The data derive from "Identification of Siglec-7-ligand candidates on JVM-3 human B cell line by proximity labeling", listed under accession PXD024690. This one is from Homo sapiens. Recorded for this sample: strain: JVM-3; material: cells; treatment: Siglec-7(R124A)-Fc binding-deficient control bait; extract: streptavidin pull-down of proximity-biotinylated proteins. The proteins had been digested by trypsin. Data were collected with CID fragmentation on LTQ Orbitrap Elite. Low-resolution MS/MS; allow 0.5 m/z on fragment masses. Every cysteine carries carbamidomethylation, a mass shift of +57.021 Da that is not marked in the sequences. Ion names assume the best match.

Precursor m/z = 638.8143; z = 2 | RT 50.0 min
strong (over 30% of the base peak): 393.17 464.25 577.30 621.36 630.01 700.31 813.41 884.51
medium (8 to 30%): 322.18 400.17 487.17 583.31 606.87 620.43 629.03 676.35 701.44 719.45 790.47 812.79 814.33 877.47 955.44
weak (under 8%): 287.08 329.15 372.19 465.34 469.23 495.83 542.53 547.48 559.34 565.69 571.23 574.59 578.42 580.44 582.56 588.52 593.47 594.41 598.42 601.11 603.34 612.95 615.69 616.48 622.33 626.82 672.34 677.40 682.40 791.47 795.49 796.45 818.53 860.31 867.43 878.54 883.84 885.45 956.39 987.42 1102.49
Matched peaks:
- 322.18: y2 +M(ox)R
- 393.17: y3 +A
- 464.25: y4 +A
- 577.30: y5 +L
- 676.35: y6 +V
- 790.47: y7 +N
- 877.47: y8 +S
- 495.83: y9(2+) +L
- 287.08: b2 +(fo)-EE
- 400.17: b3 +L
- 487.17: b4 +S
- 700.31: b6 +NV
- 813.41: b7 +L
- 884.51: b8 +A
- 955.44: b9 +A
- 1102.49: b10 +M(ox)
- 559.34: y5-H2O
- 469.23: b4-H2O
- 583.31: b5-H2O
- 795.49: b7-H2O
- 796.45: b7-NH3
- 867.43: b8-NH3
- 372.19: a3
- 672.34: a6
- 630.01: prec-H2O(2+)
- 465.34: y4 iso1
- 578.42: y5 iso1
- 677.40: y6 iso1
- 701.44: b6 iso1
- 791.47: y7 iso1
- 814.33: b7 iso1
- 878.54: y8 iso1
- 885.45: b8 iso1
- 956.39: b9 iso1
Peptide: (fo)-EELSNVLAAM(ox)R
P(correct): 90%
Mods: formylation on the N-terminus and oxidation on M10 | Elemental formula: C52H89N15O20S | Calculated monoisotopic mass: 1275.6129 Da | Precursor mass error: +0.9 ppm | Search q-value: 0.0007 | Taxon: Homo sapiens | Observed mass: 1275.614 Da | Residues whose order the peaks leave open: E1-E2